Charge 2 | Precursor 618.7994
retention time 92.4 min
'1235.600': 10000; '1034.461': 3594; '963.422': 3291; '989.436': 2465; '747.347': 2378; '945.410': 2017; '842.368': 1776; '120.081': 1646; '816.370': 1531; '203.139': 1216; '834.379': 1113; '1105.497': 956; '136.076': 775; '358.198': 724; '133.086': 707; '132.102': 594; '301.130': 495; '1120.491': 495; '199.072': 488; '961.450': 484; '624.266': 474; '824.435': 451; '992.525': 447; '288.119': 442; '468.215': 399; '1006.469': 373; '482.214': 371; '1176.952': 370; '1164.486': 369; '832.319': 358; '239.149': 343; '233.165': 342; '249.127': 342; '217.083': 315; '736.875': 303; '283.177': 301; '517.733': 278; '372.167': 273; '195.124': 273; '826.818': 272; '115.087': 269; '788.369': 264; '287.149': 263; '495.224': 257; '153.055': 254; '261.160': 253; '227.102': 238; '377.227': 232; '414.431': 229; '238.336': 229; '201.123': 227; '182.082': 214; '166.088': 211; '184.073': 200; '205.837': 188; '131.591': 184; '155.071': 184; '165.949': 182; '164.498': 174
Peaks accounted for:
- Imm-F, 120.08
- y1, 132.10
- Imm-Y, 136.08
- int SE-H2O, 199.07
- int LS, 201.12
- y2, 203.14
- int SE, 217.08
- int FL-CO, 233.17
- int FL, 261.16
- int SEA, 288.12
- b2, 301.13
- b3, 372.17
- b8++, 482.21
- b9++, 517.73
- b6, 747.35
- b7-H2O, 816.37
- b7, 834.38
- b8-H2O, 945.41
- b8, 963.42
- a9, 1006.47
- b9, 1034.46
- b10, 1105.50
Likeliest peptide: YHADFLSEAAL (0.99)
Calculated mass: 1235.5823 Da
Precursor mass error: +1.6 ppm
Explained intensity: 48%
Bond coverage: 7 of 10
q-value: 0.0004
Protein match: Oxysterol-binding protein-related protein 8 (OSBPL8, Q9BZF1)
Species: Homo sapiens
Precursor neutral mass: 1235.584 Da

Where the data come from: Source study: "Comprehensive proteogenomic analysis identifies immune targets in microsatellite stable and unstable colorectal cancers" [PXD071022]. organism=Homo sapiens. Conditions of this sample: material: primary tumor tissue (colon); clinical group: colorectal adenocarcinoma; extract: HLA class I peptides (W6/32 immunoprecipitation). The samples were not digested with a protease. Instrument | Orbitrap Ascend.